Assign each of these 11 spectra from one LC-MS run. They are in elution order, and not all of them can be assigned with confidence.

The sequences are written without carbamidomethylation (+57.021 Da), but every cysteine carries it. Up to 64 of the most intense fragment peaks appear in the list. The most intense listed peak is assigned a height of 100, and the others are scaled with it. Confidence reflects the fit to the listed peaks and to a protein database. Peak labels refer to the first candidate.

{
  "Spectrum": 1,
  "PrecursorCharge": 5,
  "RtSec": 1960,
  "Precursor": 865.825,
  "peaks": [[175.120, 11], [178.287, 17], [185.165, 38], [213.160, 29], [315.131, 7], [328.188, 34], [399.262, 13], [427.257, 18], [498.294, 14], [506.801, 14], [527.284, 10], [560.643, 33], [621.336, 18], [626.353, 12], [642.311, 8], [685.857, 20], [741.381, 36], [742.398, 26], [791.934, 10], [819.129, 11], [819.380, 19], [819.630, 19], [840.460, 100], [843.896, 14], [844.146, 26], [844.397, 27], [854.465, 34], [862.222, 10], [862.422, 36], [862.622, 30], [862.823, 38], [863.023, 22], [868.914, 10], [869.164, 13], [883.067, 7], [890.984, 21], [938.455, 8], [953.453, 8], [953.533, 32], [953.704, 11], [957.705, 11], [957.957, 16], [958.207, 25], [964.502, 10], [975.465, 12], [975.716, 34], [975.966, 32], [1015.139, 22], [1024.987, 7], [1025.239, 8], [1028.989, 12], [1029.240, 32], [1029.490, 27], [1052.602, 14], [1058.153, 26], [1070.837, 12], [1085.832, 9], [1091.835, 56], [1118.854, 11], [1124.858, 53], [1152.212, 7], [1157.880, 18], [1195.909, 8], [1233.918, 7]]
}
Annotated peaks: 175.120 y1 +R, 506.801 y8^2, 621.336 y11^2 +GGD, 685.857 y12^2 +E, 742.398 y13^2 +I, 791.934 y14^2 +V, 840.460 y15^2 +P, 560.643 y15^3, 890.984 y16^2 +T, 964.502 y17^2 +M[Oxidation], 938.455 y25^3, 1015.139 y27^3 +DD, 1058.153 y28^3 +E, 1091.835 y29^3 +T, 1124.858 y30^3 +V, 1157.880 y31^3 +V, 1233.918 y33^3 +DL, 213.160 b2 +LV, 328.188 b3 +D, 427.257 b4 +V, 498.294 b5 +A, 626.353 b6 +Q, 741.381 b7 +D, 854.465 b8 +L, 953.533 b9 +V, 1052.602 b10 +V, 185.165 a2, 399.262 a4, 862.222 p-H2O^5, 862.422 p-NH3^5, 315.131 int AQD, 862.622 p-NH3^5 13C, 862.823 p-NH3^5 13C2, 863.023 p-NH3^5 13C3
Match: LVDVAQDLVVTEDDCGTHEGIMM[Oxidation]TPVIEGGDVKEPLRDR - 0.90; or LVDVAQDLVVTEDDCGTHEGIM[Oxidation]MTPVIEGGDVKEPLRDR - 0.10

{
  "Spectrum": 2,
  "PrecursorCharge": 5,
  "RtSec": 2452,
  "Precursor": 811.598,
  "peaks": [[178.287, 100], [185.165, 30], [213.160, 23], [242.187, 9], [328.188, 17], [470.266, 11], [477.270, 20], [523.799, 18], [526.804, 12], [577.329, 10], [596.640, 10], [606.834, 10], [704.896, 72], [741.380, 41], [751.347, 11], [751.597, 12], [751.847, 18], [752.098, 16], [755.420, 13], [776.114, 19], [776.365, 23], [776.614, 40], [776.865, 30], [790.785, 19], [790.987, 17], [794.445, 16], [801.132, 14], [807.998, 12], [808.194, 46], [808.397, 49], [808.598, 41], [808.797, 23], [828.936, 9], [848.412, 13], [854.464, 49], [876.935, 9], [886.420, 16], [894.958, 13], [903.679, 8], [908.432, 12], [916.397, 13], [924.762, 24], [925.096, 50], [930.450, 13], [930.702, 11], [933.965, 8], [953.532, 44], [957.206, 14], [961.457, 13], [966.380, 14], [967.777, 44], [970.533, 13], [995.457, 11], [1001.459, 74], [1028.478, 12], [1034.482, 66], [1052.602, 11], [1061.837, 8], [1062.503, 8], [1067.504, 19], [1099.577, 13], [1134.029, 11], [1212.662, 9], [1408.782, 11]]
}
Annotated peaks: 970.533 y9, 1099.577 y10 +E, 1212.662 y11 +I, 606.834 y11^2, 1408.782 y13 +PV, 704.896 y13^2, 470.266 y13^3, 755.420 y14^2 +T, 828.936 y15^2 +M[Oxidation], 596.640 y16^3 +M, 886.420 y24^3, 924.762 y25^3 +D, 967.777 y26^3 +E, 1001.459 y27^3 +T, 1034.482 y28^3 +V, 1067.504 y29^3 +V, 213.160 b2 +LV, 328.188 b3 +D, 741.380 b7, 854.464 b8 +L, 953.532 b9 +V, 1052.602 b10 +V, 1134.029 b21^2, 185.165 a2, 807.998 p-H2O^5, 808.194 p-NH3^5, 808.397 p-NH3^5 13C, 808.598 p-NH3^5 13C2, 808.797 p-NH3^5 13C3, 925.096 y25^3 13C
Match: LVDVAQDLVVTEDDCGTHEGIMM[Oxidation]TPVIEGGDVKEPLR - 0.80; or LVDVAQDLVVTEDDCGTHEGIM[Oxidation]MTPVIEGGDVKEPLR - 0.10

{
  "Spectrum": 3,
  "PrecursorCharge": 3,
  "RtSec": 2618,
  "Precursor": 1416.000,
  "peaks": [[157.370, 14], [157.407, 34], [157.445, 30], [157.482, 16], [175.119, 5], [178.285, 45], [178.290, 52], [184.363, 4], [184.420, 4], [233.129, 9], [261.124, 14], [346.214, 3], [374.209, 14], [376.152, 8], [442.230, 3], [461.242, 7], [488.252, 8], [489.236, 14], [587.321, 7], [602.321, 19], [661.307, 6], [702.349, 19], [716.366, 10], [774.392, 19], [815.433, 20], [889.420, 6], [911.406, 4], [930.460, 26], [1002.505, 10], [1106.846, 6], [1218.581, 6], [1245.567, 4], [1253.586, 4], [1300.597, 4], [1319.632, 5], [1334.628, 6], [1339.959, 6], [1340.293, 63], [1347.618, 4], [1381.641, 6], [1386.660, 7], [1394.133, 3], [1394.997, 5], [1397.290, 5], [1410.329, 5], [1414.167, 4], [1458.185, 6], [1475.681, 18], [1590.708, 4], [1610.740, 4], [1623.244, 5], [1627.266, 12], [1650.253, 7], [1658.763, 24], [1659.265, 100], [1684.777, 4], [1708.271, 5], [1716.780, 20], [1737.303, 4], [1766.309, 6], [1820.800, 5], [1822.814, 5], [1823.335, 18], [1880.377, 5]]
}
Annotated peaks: 175.119 y1 +R, 661.307 y5, 774.392 y6 +L, 889.420 y7 +D, 1002.505 y8 +L, 1218.581 y10 +TD, 1347.618 y11 +E, 1475.681 y13 +GA, 1590.708 y14 +D, 1820.800 y16 +TE, 1414.167 y25^2, 1658.763 y30^2, 1339.959 y36^3, 489.236 b4, 602.321 b5 +I, 716.366 b6 +N, 815.433 b7 +V, 930.460 b8 +D, 1300.597 y23-NH3^2, 1650.253 y30-NH3^2, 1319.632 b24-H2O^2, 461.242 a4, 1410.329 p-NH3^3, 346.214 int VFV, 374.209 int PYI, 376.152 int DPY, 442.230 int INVD, 488.252 int PYIN, 587.321 int PYINV, 702.349 int PYINVD
Match: LDPYINVDPGTM[Oxidation]SPIQHGEVFVTEDGAETDLDLGHYER - 0.90

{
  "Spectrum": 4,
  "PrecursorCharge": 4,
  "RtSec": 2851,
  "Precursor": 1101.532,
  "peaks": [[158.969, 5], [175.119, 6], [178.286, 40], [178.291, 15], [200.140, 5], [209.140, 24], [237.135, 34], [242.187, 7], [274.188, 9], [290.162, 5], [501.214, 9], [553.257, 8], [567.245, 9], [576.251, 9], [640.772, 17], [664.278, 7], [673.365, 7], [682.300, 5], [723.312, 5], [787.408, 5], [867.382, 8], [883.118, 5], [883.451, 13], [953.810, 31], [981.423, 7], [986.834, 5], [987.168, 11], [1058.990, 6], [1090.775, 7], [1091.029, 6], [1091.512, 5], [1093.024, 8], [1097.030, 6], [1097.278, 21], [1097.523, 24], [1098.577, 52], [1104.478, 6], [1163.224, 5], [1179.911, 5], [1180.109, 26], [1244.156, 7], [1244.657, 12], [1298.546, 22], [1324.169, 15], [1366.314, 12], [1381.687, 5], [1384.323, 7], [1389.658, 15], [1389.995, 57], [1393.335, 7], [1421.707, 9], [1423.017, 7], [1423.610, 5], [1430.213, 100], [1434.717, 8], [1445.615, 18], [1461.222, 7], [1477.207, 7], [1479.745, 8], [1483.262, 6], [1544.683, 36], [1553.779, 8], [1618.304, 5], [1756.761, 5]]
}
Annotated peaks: 175.119 y1 +R, 274.188 y2 +V, 673.365 y6, 787.408 y7 +N, 1098.577 y19^2, 1180.109 y20^2 +Y, 1244.156 y21^2 +K, 1324.169 y22^2 +C, 883.118 y22^3, 1381.687 y23^2 +D, 1430.213 y24^2 +P, 953.810 y24^3, 1479.745 y25^2 +V, 986.834 y25^3, 1389.658 y36^3, 237.135 b2 +HV, 553.257 b5 +ANM, 682.300 b6 +E, 867.382 b8 +NA, 981.423 b9 +N, 1298.546 b12 +STE, 1445.615 b13 +F, 723.312 b13^2, 1544.683 b14 +V, 1756.761 b16 +PD, 1104.478 b19^2 +CKY, 1163.224 b30^3, 1421.707 y24-NH3^2, 290.162 b3-H2O, 576.251 b11-H2O^2, 640.772 b12-H2O^2, 209.140 a2, 1097.030 p-H2O^4, 1097.278 p-NH3^4, 501.214 int PDCK, 664.278 int PDCKY, 883.451 y22^3 13C, 987.168 y25^3 13C, 1097.523 p-NH3^4 13C, 1244.657 y21^2 13C, 1389.995 y36^3 13C
Match: HVANMENANSTEFVPDCKYPVVALITEWRDENGNVEVR - 0.90

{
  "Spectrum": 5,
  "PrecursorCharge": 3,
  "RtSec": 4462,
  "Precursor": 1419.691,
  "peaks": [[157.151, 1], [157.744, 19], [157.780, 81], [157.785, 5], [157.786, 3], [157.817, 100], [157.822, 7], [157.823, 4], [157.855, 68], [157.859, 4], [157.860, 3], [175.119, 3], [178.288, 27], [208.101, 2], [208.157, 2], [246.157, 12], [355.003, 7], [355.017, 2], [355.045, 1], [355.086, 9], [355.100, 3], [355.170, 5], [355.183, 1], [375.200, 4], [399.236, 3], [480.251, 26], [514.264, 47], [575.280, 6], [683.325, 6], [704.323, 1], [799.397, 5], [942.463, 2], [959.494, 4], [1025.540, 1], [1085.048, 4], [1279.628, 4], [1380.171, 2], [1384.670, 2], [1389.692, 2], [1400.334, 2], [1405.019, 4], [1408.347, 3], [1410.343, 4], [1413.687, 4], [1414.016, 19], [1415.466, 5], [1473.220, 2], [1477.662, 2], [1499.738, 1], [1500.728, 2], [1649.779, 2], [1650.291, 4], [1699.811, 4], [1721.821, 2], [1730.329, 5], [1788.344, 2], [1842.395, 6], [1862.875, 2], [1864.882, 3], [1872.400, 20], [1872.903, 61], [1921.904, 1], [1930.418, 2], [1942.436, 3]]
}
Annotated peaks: 175.119 y1 +R, 246.157 y2 +A, 375.200 y3 +E, 575.280 y5 +AE, 704.323 y6 +E, 959.494 y8 +RV, 480.251 y8^2, 683.325 y11^2 +QYD, 942.463 y15^2, 1085.048 y18^2 +AIT, 1279.628 y21^2 +YPE, 1730.329 y29^2, 1872.400 y32^2 +GIN, 399.236 b3 +RIE, 514.264 b4 +D, 1025.540 b9, 1499.738 b13, 1699.811 b15 +AE, 1862.875 b16 +Y, 1649.779 b28^2, 1477.662 y12-NH3, 1721.821 y29-NH3^2, 1413.687 p-H2O^3, 1414.016 p-NH3^3, 1650.291 b28^2 13C, 1872.903 y32^2 13C
Match: RIEDGINQVQCSVAEYPEAITYLLEQYDRVEAEEAR - 0.90

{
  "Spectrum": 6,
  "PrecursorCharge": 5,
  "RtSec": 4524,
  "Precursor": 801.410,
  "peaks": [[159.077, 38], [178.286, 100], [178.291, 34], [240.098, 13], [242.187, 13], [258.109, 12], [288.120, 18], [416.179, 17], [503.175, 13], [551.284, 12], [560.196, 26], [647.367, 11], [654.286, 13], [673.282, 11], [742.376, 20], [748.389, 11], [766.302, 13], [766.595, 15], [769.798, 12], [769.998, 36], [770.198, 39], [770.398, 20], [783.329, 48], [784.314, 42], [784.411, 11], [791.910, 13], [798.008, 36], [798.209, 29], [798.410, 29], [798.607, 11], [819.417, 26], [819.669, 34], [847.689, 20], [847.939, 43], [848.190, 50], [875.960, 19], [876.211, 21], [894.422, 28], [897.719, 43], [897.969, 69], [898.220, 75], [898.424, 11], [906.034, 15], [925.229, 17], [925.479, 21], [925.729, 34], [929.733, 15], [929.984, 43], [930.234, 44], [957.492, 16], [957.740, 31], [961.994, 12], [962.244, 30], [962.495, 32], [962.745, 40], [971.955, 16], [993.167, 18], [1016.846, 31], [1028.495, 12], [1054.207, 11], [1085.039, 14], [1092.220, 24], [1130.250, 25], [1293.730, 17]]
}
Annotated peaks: 551.284 y5, 894.422 y8 +DEV, 971.955 y17^2, 1028.495 y18^2 +I, 1085.039 y19^2 +L, 1054.207 y28^3, 1092.220 y29^3 +N, 769.798 y34^5, 159.077 b2 +SA, 288.120 b3 +E, 416.179 b4 +Q, 798.008 p-NH3^5, 769.998 y34^5 13C, 770.198 y34^5 13C2, 770.398 y34^5 13C3, 798.209 p-NH3^5 13C, 798.410 p-NH3^5 13C2, 798.607 p-NH3^5 13C3
Match: SAEQSLINLATDHLDLLLIHRPDPLM[Oxidation]DADEVADAFK - 0.90

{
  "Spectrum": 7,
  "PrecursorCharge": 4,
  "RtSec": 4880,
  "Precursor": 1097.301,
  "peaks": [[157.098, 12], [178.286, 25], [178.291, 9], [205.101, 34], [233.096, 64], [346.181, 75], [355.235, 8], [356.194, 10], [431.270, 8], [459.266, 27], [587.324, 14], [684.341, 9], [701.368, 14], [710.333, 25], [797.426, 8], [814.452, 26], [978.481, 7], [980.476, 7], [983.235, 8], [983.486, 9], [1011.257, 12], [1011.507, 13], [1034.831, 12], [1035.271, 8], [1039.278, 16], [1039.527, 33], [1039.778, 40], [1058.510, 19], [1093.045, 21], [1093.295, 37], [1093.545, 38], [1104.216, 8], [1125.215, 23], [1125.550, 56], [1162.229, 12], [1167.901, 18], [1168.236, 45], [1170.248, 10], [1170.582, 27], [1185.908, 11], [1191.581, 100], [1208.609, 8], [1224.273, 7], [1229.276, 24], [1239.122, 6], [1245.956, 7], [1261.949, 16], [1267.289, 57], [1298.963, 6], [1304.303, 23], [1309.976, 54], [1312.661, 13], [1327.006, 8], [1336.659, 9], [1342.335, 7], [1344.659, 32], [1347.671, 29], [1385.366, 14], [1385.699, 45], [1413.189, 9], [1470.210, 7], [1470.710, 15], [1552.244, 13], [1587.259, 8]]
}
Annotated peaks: 710.333 y11^2, 1344.659 y22^2, 1413.189 y23^2 +H, 1470.210 y24^2 +N, 980.476 y24^3, 1034.831 y25^3 +Y, 1587.259 y26^2 +A, 1058.510 y26^3, 1125.215 y28^3 +SI, 1167.901 y29^3 +Q, 1191.581 y30^3 +A, 1229.276 y31^3 +I, 1267.289 y32^3 +N, 1309.976 y33^3 +Q, 1347.671 y34^3 +L, 1385.366 y35^3 +L, 1039.278 y35^4, 233.096 b2 +TM, 346.181 b3 +L, 459.266 b4 +L, 587.324 b5 +Q, 701.368 b6 +N, 814.452 b7 +I, 1312.661 y22-CH4SO^2, 684.341 b6-NH3, 797.426 b7-NH3, 205.101 a2, 431.270 a4, 1093.045 p-NH3^4, 355.235 int LLQ, 356.194 int LQN, 1039.527 y35^4 13C, 1039.778 y35^4 13C2, 1093.295 p-NH3^4 13C, 1093.545 p-NH3^4 13C2, 1125.550 y28^3 13C, 1168.236 y29^3 13C, 1385.699 y35^3 13C, 1470.710 y24^2 13C
Match: TMLLQNIAQSIAYNHPDCVLMVLLIDERPEEVTEM[Oxidation]QR - 0.85

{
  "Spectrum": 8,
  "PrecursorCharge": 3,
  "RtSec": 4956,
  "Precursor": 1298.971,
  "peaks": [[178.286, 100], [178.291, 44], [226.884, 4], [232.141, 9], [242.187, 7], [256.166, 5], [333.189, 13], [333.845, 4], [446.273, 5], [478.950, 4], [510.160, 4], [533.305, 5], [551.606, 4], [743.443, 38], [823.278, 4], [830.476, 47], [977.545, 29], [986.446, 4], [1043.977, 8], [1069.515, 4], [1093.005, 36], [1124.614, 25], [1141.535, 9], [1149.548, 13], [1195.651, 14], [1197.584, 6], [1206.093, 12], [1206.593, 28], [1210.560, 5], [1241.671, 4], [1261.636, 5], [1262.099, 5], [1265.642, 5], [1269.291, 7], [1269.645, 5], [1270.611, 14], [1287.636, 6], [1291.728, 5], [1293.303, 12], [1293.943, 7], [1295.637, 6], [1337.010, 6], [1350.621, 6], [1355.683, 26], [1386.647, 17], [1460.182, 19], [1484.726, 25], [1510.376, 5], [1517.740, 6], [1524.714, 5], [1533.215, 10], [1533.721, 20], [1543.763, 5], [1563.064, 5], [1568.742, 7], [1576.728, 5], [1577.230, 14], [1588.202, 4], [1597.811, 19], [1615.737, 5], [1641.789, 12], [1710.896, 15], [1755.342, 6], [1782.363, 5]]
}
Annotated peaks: 232.141 y2 +GR, 333.189 y3 +T, 446.273 y4 +I, 533.305 y5 +S, 743.443 y7 +PL, 830.476 y8 +S, 977.545 y9 +F, 1124.614 y10 +F, 1195.651 y11 +A, 1355.683 y12 +C, 1484.726 y13 +E, 1597.811 y14 +L, 1710.896 y15 +L, 256.166 b3 +ALA, 986.446 b20^2, 1093.005 b22^2 +NV, 1149.548 b23^2 +L, 1206.093 b24^2 +L, 1270.611 b25^2 +E, 1350.621 b26^2 +C, 1533.215 b29^2 +AFF, 1576.728 b30^2 +S, 1210.560 b13-H2O, 1197.584 b24-NH3^2, 1262.099 b25-NH3^2, 1524.714 b29-NH3^2, 1293.303 p-NH3^3, 1206.593 b24^2 13C, 1533.721 b29^2 13C, 1577.230 b30^2 13C
Match: ALAMGGIFGGEHSGVNDETQNVLLECAFFSPLSITGR - 0.90

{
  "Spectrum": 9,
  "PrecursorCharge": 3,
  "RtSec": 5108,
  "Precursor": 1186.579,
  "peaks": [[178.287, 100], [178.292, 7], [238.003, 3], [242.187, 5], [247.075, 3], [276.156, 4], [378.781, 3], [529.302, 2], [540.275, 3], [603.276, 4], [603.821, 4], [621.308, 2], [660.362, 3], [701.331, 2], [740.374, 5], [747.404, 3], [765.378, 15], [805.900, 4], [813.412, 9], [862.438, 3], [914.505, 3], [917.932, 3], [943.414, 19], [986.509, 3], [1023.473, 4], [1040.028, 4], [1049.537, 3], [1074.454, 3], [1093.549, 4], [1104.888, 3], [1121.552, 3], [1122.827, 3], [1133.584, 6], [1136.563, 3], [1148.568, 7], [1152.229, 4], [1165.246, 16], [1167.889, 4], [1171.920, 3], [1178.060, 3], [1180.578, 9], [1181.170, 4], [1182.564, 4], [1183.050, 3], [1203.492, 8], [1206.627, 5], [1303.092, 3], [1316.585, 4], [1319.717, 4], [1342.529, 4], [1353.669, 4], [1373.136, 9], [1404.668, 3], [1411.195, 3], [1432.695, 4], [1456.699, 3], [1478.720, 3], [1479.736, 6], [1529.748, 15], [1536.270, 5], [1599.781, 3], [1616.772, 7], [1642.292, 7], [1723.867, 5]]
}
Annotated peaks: 276.156 y2 +EK, 660.362 y5 +IRD, 747.404 y6 +S, 862.438 y7 +D, 1133.584 y10 +LSA, 1432.695 y13 +PSD, 1529.748 y14 +P, 765.378 y14^2, 1616.772 y15 +S, 917.932 y17^2 +AM[Oxidation], 1353.669 y24^2, 1478.720 y26^2 +HL, 1599.781 y28^2 +QN, 247.075 b2 +DM, 1093.549 b9, 1206.627 b10 +I, 603.821 b10^2, 1319.717 b11 +L, 1479.736 b12 +C, 740.374 b12^2, 805.900 b13^2 +M, 1723.867 b14 +I, 1165.246 p-CH4SO^3, 1180.578 p-H2O^3
Match: DMIQNHLLQILCMIAM[Oxidation]SPPSDLSADSIRDEK - 0.98

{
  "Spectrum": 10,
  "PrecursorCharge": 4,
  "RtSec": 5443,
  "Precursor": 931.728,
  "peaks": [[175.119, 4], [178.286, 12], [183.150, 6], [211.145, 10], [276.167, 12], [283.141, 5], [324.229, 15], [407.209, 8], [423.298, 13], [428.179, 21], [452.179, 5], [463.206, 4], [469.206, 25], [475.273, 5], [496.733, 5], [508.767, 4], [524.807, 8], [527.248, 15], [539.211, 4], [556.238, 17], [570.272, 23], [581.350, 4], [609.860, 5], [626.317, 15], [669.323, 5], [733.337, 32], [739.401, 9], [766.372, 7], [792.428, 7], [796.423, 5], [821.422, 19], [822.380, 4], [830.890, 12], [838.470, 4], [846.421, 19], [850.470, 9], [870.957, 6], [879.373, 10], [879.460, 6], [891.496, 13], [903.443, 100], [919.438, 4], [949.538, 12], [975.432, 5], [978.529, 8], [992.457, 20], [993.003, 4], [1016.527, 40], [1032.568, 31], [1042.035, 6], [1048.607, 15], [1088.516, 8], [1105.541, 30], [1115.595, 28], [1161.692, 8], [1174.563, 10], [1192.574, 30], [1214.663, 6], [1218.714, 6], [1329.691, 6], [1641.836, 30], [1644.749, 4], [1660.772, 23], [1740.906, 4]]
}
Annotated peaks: 175.119 y1 +R, 276.167 y2 +T, 407.209 y3 +M, 570.272 y4 +Y, 733.337 y5 +Y, 846.421 y6 +L, 903.443 y7 +G, 1016.527 y8 +L, 508.767 y8^2, 1115.595 y9 +V, 1214.663 y10 +V, 1329.691 y11 +D, 1641.836 y14 +PSQ, 821.422 y14^2, 1740.906 y15 +V, 870.957 y15^2, 1032.568 y18^2 +PII, 463.206 b4, 879.373 b8, 992.457 b9 +I, 1105.541 b10 +L, 1192.574 b11 +S, 1660.772 b16, 975.432 b9-NH3, 1088.516 b10-NH3, 1174.563 b11-H2O, 183.150 int PI-CO, 211.145 int PI, 283.141 int PAN, 324.229 int PII, 423.298 int PIIV, 428.179 int PSQD, 469.206 int PANGE, 527.248 int PSQDV, 626.317 int PSQDVV
Match: ALMM[Oxidation]STNNILSPANGEPIIVPSQDVVLGLYYMTR - 0.50; or ALM[Oxidation]MSTNNILSPANGEPIIVPSQDVVLGLYYMTR - 0.50

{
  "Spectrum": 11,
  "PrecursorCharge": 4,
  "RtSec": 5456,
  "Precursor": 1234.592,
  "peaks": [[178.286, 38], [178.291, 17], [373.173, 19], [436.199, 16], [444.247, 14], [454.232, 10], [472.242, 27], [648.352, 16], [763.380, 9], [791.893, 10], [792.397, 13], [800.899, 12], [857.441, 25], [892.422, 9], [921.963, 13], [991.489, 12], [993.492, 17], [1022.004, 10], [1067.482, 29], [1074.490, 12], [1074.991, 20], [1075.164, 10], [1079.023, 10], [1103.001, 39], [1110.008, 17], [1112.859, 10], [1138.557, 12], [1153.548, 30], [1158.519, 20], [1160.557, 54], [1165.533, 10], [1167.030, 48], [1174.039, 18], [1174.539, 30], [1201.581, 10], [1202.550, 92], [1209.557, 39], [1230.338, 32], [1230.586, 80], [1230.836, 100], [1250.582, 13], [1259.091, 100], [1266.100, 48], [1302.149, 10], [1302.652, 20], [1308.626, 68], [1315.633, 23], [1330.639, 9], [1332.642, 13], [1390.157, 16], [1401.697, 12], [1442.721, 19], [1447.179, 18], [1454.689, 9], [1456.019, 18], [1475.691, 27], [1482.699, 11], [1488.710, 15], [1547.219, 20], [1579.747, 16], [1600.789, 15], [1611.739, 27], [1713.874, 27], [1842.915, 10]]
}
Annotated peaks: no assignments
Match: unknown

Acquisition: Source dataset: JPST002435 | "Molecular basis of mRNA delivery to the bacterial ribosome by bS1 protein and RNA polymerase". Taxon: Escherichia coli. The study examines how the 30S ribosomal subunit is recruited to mRNAs by ribosomal protein bS1 and RNA polymerase, combining cryo-EM, single-molecule fluorescence and whole-cell cross-linking mass spectrometry. These runs are peptide size-exclusion fractions of one cross-linked E. coli sample enriched by RNA polymerase (RpoB) pull-down, each injected once or twice. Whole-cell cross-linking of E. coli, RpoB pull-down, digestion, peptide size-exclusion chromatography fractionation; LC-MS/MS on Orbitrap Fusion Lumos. Conditions of this sample: fraction: peptide SEC fraction 5. The protease here was trypsin. Fragment spectra were generated by HCD and measured on Orbitrap Fusion Lumos.